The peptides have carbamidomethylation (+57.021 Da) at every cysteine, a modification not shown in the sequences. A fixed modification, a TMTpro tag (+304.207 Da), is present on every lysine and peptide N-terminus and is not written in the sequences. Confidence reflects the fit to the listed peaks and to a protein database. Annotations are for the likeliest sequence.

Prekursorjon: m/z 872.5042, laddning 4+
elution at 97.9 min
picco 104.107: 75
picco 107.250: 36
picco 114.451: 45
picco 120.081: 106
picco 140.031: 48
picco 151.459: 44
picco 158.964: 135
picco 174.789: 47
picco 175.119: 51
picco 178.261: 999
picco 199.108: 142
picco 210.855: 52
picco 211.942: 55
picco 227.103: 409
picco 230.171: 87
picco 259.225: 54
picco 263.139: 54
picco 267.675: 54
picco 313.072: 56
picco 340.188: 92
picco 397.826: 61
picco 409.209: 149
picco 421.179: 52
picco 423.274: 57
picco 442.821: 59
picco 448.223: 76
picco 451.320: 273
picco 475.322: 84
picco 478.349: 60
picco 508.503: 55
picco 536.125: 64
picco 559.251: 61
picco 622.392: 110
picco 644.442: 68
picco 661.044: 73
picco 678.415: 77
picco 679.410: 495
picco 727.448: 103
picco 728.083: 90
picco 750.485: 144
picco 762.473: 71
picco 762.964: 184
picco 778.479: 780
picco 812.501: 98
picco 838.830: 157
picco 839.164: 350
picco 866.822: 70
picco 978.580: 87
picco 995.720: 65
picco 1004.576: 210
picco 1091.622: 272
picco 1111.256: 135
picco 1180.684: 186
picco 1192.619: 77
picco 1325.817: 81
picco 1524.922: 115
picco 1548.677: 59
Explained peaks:
y1 451.320
y6 1325.817
y7 2+ 727.448
y8 1524.922
y8 2+ 762.964
y9 2+ 812.501
y12 2+ 978.580
y14 2+ 1091.622
y14 3+ 728.083
b2 475.322
b3 622.392
b4 679.410
b5 778.479
b7 1004.576
a5 750.485
PEL internal 340.188
PEGFQ internal 559.251
imm F 120.081
Suggested sequence: GLFGVPELSTPEGFQVAQEEALKK
Estimated probability: 90%
Mods: only the fixed ones | Elemental formula: C141[13C]21H259N31[15N]6O46 | Error: +8.2 ppm | Explained intensity: 43% | From protein: Mitochondrial intermediate peptidase (Mipep, A6H611) | Residues: 62-85 | Order not fixed by the main ion series: G1-L2, P6-E7, L8-T10, P11-E12, G13-Q15, E19-K23

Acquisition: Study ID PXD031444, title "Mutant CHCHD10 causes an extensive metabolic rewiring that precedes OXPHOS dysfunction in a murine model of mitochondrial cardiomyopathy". Sample organism: Mus musculus. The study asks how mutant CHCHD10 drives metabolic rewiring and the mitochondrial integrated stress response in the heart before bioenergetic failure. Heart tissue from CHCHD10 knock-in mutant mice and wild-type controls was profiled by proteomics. Experimental condition: material: heart. Proteolysis: trypsin. The mass spectrometer used was Orbitrap Fusion Lumos, with HCD as the fragmentation method.